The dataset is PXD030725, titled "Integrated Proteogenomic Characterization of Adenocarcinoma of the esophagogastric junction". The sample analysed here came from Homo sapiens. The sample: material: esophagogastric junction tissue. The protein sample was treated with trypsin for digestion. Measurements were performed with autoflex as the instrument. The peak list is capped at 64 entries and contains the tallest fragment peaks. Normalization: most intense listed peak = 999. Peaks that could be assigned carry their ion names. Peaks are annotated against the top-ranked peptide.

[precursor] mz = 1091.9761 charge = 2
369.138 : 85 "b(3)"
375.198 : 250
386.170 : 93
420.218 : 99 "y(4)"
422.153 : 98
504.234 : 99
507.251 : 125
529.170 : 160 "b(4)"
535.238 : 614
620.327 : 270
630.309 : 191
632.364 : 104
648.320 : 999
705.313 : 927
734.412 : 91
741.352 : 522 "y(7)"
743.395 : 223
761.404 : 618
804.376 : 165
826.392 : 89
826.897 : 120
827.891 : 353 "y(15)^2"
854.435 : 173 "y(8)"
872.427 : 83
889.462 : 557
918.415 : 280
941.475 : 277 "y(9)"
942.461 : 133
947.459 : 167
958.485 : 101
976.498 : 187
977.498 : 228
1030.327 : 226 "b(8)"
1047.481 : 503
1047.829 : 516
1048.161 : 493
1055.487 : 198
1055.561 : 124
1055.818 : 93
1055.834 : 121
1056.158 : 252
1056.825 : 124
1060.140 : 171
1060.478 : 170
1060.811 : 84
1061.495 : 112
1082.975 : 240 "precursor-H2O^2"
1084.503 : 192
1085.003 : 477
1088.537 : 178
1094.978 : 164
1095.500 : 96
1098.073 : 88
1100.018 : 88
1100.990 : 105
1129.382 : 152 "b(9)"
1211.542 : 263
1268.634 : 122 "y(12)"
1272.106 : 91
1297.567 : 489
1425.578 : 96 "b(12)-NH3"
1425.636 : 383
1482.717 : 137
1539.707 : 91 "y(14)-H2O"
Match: (-17.03)-QQEC(+57.02)PEC(+57.02)DVLSLGTYSASR, probability 99%
Modifications: cyclisation to pyroglutamate on the N-terminus, carbamidomethylation on C4 and carbamidomethylation on C7
Formula: C89H139N25O35S2
Calculated monoisotopic mass: 2181.9307 Da
Backbone bonds with an ion: 9 of 18
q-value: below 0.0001
Taxon: Homo sapiens
Observed mass: 2181.938 Da
Residues the ladder does not order: Q1-E3, P5-C7, G13-Y15, S16-R19